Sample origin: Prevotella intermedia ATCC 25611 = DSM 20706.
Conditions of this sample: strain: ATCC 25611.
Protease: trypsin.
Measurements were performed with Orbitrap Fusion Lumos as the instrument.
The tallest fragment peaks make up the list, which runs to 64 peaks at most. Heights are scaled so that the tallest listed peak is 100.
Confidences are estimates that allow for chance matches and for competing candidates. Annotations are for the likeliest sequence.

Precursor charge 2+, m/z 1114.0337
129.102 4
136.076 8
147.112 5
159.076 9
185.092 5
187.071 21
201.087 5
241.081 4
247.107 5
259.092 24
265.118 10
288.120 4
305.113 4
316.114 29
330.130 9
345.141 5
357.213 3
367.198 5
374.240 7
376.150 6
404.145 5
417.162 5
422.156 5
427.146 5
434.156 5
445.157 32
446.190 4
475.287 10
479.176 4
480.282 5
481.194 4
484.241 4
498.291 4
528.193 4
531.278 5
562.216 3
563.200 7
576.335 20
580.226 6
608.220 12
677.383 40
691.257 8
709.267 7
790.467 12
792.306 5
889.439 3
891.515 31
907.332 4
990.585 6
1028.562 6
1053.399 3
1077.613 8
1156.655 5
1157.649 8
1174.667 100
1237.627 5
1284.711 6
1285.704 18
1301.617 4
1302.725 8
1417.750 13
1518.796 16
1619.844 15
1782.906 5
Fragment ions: 147.112 is y1 | 374.240 is y3 | 475.287 is y4 | 576.335 is y5 | 677.383 is y6 | 790.467 is y7 | 891.515 is y8 | 990.585 is y9 | 1077.613 is y10 | 1174.667 is y11 | 1302.725 is y12 | 1417.750 is y13 | 1518.796 is y14 | 1619.844 is y15 | 1782.906 is y16 | 187.071 is b2 | 316.114 is b3 | 445.157 is b4 | 608.220 is b5 | 709.267 is b6 | 1053.399 is b9 | 129.102 is y1-18 | 357.213 is y3-17 | 1156.655 is y11-18 | 1157.649 is y11-17 | 1284.711 is y12-18 | 1285.704 is y12-17 | 427.146 is b4-18 | 691.257 is b6-18 | 792.306 is b7-18 | 907.332 is b8-18 | 159.076 is a2 | 288.120 is a3 | 417.162 is a4 | 580.226 is a5 | 185.092 is int. PS | 201.087 is int. AE | 241.081 is int. EE-18 | 247.107 is int. YT-18 | 259.092 is int. EE | 265.118 is int. YT | 330.130 is int. AEE | 345.141 is int. TDQ | 404.145 is int. EEY-18 | 422.156 is int. EEY | 446.190 is int. TTDQ | 481.194 is int. YTTD | 498.291 is int. PSVTI | 136.076 is Imm-Y
Peptide: DAEEYTTDQPSVTITTTNLK
Conf.: 0.99
Modified residues: none; Formula: C94H151N23O39; Monoisotopic mass: 2226.0540 Da; Error: -0.5 ppm; Explained intensity: 89%; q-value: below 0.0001; Residues whose order the peaks leave open: D1-A2, N18-L19